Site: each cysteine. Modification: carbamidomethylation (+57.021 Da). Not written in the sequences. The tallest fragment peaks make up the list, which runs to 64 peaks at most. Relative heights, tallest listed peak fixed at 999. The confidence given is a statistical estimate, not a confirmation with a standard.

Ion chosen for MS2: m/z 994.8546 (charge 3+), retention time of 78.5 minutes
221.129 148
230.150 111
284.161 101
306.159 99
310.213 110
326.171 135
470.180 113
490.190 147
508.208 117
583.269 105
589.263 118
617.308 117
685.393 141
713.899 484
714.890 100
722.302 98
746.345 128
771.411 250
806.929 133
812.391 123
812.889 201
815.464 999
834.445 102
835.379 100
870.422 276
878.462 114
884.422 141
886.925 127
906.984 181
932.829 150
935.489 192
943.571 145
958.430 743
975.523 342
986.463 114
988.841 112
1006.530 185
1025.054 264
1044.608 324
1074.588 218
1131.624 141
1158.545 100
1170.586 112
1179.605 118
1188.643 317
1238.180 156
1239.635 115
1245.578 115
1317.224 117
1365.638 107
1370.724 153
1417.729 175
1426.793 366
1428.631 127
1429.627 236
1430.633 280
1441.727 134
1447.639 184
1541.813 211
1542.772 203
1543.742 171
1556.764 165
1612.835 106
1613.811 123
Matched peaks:
815.464,y7
943.571,y8 +K
1044.608,y9 +T
685.393,y12²⁺ +PEV
1426.793,y13 +G
713.899,y13²⁺
1541.813,y14 +N(+0.98)
771.411,y14²⁺
1612.835,y15 +A
806.929,y15²⁺
906.984,y17²⁺ +SL
975.523,y18²⁺ +H
1025.054,y19²⁺ +V
1074.588,y20²⁺ +V
1188.643,y22²⁺ +DI
1238.180,y23²⁺ +V
1317.224,y25²⁺ +GT
932.829,y26³⁺ +Y
508.208,b5
722.302,b7 +VD
835.379,b8 +I
1170.586,b11 +VVH
1441.727,b14 +SLA
1556.764,b15 +N(+0.98)
1613.811,b16 +G
490.190,b5-H2O
589.263,b6-H2O
988.841,precursor-H2O³⁺
230.150,TK internal
326.171,PEV internal
Putative IDs:
1) ADYGTVDIVVHSLAN(+0.98)GPEVTKPLLETSR: very strong
Formula: C131H212N34O45 | Theoretical neutral mass: 2981.5346 Da | Explained intensity: 53% | Bond coverage: 16 of 27 | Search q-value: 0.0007 | Protein: Enoyl-(Acyl carrier protein) reductase (Esi_0036_0144, D8LLF7) | Protein's organism: Ectocarpus siliculosus | Neutral mass: 2981.542 Da

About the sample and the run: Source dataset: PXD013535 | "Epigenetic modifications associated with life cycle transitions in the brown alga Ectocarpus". Source organism: Ectocarpus siliculosus. The study surveys histone post-translational modifications in the brown alga Ectocarpus by mass spectrometry of gel-purified histones. It combines this census with ChIP-seq and RNA-seq of sporophyte and gametophyte generations to relate histone marks to generation-biased gene expression. The deposited runs are identification runs. Sample conditions: strain: Ec32; material: histones from isolated nuclei; extract: acid-extracted histones, SDS-PAGE gel band, protease digest. Protease: trypsin. MS2 spectra: HCD, acquired on Q Exactive HF-X.